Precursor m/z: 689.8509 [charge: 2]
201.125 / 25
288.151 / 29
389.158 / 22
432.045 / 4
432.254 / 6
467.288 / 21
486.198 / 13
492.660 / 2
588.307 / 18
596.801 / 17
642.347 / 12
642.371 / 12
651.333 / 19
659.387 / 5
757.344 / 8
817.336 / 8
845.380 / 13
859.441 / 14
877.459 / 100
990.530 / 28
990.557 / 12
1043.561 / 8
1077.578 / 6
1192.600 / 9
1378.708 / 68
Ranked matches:
1) SVDSISMNLEKR - almost certain
Modified residues: none
Mass error: -3.6 ppm
Intensity explained: 62%
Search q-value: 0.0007
Observed mass: 1377.687 Da
Stretches of unproven order: S1-V2, S6-M7, N8-L9, E10-R12
Peak identities:
877.459: y7
1378.708: prec
990.530: y8
201.125: internal SI
596.801: y10++
859.441: y7-H2O
642.347: y5-NH3
1192.600: y10
817.336: b8-NH3
432.254: y3
1077.578: y9
659.387: y5

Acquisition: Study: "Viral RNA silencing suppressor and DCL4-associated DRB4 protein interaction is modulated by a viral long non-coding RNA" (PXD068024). Source species: Nicotiana benthamiana. Recorded for this sample: material: leaf; treatment: TurboID-EYFP-p14 (bait); extract: streptavidin enrichment of biotinylated proteins; dose: 200 µM biotin; time: 40 h post-infiltration plus 6 h biotin; method: timsTOF Pro 2, DDA. Digest: trypsin.